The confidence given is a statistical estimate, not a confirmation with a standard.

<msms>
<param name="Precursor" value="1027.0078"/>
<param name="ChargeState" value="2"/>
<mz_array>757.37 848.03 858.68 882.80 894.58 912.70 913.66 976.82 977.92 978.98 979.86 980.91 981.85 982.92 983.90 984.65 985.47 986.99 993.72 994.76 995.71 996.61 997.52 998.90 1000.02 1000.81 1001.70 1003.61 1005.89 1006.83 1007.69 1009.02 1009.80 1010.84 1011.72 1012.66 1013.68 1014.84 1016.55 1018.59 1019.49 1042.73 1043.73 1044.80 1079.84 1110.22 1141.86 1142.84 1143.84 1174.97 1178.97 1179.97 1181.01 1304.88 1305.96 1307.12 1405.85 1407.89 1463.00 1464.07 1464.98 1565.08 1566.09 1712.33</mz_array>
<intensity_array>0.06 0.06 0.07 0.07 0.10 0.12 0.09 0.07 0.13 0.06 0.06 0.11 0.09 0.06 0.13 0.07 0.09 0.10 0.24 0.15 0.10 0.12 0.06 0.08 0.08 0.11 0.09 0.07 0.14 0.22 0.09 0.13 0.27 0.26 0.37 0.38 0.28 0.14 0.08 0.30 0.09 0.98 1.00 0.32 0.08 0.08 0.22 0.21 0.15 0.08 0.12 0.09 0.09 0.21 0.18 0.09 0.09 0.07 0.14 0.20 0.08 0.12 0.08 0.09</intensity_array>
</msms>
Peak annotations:
858.68,y8
1042.73,y10
1141.86,y11
1304.88,y12
1405.85,y13
1463.00,y14
912.70,b8
1011.72,b9
894.58,b8-H2O
993.72,b9-H2O
913.66,b8 isotope
994.76,b9-H2O isotope
1305.96,y12 isotope
Best match: KDVFTGTYVPSTGFTGGYR
Match probability: 90%
Modifications: none | Precursor error: +2.8 ppm | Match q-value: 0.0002 | Measured neutral mass: 2052.001 Da

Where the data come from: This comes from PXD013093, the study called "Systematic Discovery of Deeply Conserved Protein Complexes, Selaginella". The sample was taken from Selaginella moellendorffii. Sample details: run type: fraction series; material: green tissue; extract: native protein extract, size exclusion chromatography; fraction: SEC fraction 20. The protein sample was treated with trypsin for digestion. MS used: Orbitrap Fusion Lumos. Fragments were measured at unit resolution, so match them within 0.5 m/z.